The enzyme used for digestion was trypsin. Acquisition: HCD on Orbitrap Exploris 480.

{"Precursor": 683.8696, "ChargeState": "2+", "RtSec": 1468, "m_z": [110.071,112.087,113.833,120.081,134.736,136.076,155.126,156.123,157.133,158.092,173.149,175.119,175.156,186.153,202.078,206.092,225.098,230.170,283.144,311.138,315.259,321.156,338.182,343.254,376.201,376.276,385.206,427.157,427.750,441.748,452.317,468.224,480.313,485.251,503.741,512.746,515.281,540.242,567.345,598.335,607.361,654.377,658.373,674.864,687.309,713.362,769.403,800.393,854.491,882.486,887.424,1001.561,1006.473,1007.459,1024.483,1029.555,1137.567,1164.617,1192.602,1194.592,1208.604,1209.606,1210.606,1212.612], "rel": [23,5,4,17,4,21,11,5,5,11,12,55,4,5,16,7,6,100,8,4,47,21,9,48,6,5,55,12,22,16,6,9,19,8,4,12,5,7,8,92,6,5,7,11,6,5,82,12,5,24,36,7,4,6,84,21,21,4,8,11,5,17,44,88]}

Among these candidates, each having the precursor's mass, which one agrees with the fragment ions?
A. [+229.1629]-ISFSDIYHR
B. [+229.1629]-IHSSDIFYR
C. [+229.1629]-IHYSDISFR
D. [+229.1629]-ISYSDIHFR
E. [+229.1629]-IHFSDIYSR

[+229.1629]-IHSSDIFYR (B). Matched b and y ion counts: 5 for A, 19 for B, 7 for C, 5 for D and 7 for E.

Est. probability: 0.99
Peak labels: 110.071: H immonium, 112.087: R-NH3 immonium, 120.081: F immonium, 136.076: Y immonium, 158.092: y1-NH3, 175.119: y1, 225.098: internal HS, 230.170: whole tag, 283.144: internal FY-CO, 311.138: internal FY, 315.259: a1, 321.156: y2-NH3, 338.182: y2, 343.254: b1, 376.201: b5-H2O++, 385.206: b5++, 427.157: internal HSSD, 441.748: b6++, 452.317: a2, 468.224: y3-NH3, 480.313: b2, 485.251: y3, 503.741: y8-H2O++, 512.746: y8++, 515.281: b7++, 567.345: b3, 598.335: y4, 654.377: b4, 674.864: precursor-H2O++, 713.362: y5, 769.403: b5, 800.393: y6, 854.491: a6, 882.486: b6, 887.424: y7, 1001.561: a7, 1006.473: y8-H2O, 1007.459: y8-NH3, 1024.483: y8, 1029.555: b7